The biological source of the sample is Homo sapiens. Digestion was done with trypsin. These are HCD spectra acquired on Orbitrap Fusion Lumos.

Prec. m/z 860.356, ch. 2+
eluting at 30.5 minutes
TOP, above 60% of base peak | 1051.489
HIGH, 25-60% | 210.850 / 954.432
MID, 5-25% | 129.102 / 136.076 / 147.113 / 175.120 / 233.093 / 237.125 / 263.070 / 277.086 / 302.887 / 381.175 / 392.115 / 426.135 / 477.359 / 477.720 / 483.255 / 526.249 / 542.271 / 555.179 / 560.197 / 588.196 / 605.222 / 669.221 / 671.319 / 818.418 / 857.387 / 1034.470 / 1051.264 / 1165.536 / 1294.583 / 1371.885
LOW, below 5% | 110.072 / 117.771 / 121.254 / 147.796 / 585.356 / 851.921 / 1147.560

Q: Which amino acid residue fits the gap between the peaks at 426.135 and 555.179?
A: The spacing of 129.044 matches glutamate (E), whose residue mass is 129.043.

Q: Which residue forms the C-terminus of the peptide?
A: Arginine, symbol R.

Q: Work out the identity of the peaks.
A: 175.120 [y1], 542.271 [y4], 671.319 [y5], 857.387 [y7], 954.432 [y8], 477.720 [y8^2], 1051.489 [y9], 526.249 [y9^2], 1165.536 [y10], 1294.583 [y11], 426.135 [b3], 555.179 [b4], 669.221 [b5], 1034.470 [y9-NH3], 605.222 [b5-CH4SO], 263.070 [internal DM[Oxidation]], 277.086 [internal M[Oxidation]E], 392.115 [internal DM[Oxidation]E], 136.076 [Y immonium]

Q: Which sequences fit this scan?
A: {"YDM[Oxidation]ENPPADEYFGR": "very high, 99%"}

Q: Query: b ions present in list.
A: b3, b4 and b5.

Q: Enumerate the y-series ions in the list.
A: y1, y4, y5, y7, y8, y9, y10 and y11.